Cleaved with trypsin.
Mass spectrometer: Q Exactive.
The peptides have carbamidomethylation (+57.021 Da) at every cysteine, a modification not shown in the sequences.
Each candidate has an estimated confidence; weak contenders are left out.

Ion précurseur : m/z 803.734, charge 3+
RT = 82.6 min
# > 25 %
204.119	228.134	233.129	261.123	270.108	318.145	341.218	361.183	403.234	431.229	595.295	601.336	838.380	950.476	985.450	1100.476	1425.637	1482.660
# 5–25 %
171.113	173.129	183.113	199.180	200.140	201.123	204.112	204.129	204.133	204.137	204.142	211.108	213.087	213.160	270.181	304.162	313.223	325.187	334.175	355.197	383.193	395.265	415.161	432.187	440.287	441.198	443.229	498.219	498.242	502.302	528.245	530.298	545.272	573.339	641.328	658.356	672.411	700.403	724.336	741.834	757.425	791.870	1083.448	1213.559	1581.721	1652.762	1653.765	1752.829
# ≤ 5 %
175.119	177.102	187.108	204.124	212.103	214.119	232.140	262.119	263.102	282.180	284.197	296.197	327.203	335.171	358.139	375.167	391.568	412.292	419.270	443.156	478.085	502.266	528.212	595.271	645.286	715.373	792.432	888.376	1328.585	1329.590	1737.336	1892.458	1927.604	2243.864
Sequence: INPYGIVAVGPDLDFNEPHGRE
Reliability: 99%
Elemental formula: C108H161N29O34; Calculated monoisotopic mass: 2408.1761 Da; Explained intensity: 59%; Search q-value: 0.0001; Order taken from the database: I1-N2, Y4-G5, R21-E22
Ion assignments: y5 at 595.295, b2 at 228.134, internal PYG at 318.145, internal PYGI at 431.229, y13 at 1482.660, y8 at 985.450, y3 at 361.183, y9 at 1100.476, internal PYGIVA at 601.336, internal GPD at 270.108, y12 at 1425.637, y7 at 838.380, internal GIVA at 341.218, internal PYGIV at 530.298, internal GIV at 270.181, b2-NH3 at 211.108, y6 at 724.336, b5-NH3 at 528.245, a2 at 200.140, y15 isotope at 1653.765, y4 at 498.242, internal PDLD at 441.198, y10 at 1213.559, y14 at 1581.721, y15 at 1652.762, b6-NH3 at 641.328, b5 at 545.272, internal YGI at 334.175, y13(2+) at 741.834, internal NPYG at 432.187, internal GPDL at 383.193, b6 at 658.356, y9-NH3 at 1083.448, b3 at 325.187, b7 at 757.425, y2 at 304.162, y11 isotope at 1329.590, internal IVA at 284.197, internal NPY at 375.167, y11 at 1328.585, internal VAVG at 327.203